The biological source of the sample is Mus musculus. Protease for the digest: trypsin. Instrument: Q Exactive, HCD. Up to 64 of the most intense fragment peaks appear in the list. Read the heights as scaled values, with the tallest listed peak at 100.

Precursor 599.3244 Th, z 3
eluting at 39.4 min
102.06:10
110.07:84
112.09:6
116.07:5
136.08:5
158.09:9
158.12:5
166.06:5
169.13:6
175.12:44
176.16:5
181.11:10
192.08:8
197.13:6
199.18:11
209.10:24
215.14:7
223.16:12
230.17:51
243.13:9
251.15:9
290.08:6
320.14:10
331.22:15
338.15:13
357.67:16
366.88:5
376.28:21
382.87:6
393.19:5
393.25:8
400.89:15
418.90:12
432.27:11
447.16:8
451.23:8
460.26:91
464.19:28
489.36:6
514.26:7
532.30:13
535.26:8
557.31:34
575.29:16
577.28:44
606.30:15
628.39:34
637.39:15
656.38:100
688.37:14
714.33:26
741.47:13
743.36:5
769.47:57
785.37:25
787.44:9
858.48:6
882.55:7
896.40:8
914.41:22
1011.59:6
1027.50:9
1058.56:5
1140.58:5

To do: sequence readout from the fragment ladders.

The precursor has m/z 599.3244 and charge 3+, which gives a neutral mass of 1794.951 Da.

The y series goes from the C-terminus, and its starting value is water plus a proton (19.018):
y1 175.12: +156.10 = R
y3 464.19: +289.07 = perhaps C(+57.02) + E (order unknown)
y4 577.28: +113.09 = L/I
y5 714.33: +137.05 = H
y6 785.37: +71.04 = A
y7 914.41: +129.04 = E
y8 1027.50: +113.09 = L/I
y9 1140.58: +113.08 = L/I
What remains between the final y ion and the whole peptide (MH+)? 655.38 = a stretch that the mass alone does not identify

b series (read from the N-terminus; start 1.007, a proton):
b1 331.22: +330.21 = T with the terminal +229.16
b2 460.26: +129.04 = E
b3 557.31: +97.05 = P
b4 656.38: +99.07 = V
b5 769.47: +113.09 = L/I
b6 882.55: +113.08 = L/I
b7 1011.59: +129.04 = E

These steps get as far as [+229.1629]-TEPVLLEAHL[289.07]R, leaving the gaps open. Read L as L or I.

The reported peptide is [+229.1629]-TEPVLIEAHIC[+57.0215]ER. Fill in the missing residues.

C[+57.0215]E weighs 289.073, for the gap of 289.07.
Total: 1794.950 Da calculated, 1794.951 Da from the precursor.

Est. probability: 99%
Peak assignments:
- b4, 656.38
- b2, 460.26
- Imm-H, 110.07
- b5, 769.47
- intact tag, 230.17
- y1, 175.12
- y4, 577.28
- b3, 557.31
- a4, 628.39
- y3, 464.19
- y5, 714.33
- y6, 785.37
- int AH, 209.10
- y7, 914.41
- y5++, 357.67
- b1, 331.22
- int EAH, 338.15
- a5, 741.47
- int HI-CO, 223.16
- a2, 432.27
- Imm-E, 102.06
- int AH-CO, 181.11
- int EAH-H2O, 320.14
- y1-NH3, 158.09
- y8, 1027.50
- int HI, 251.15
- int IE, 243.13
- int IEAH, 451.23
- y7-H2O, 896.40
- y3-NH3, 447.16
- int IE-CO, 215.14
- b6, 882.55
- int PV-CO, 169.13
- Imm-R-NH3, 112.09
- int PV, 197.13
- int C[+57.0215]E, 290.08
- b7, 1011.59
- y6++, 393.19
- y9, 1140.58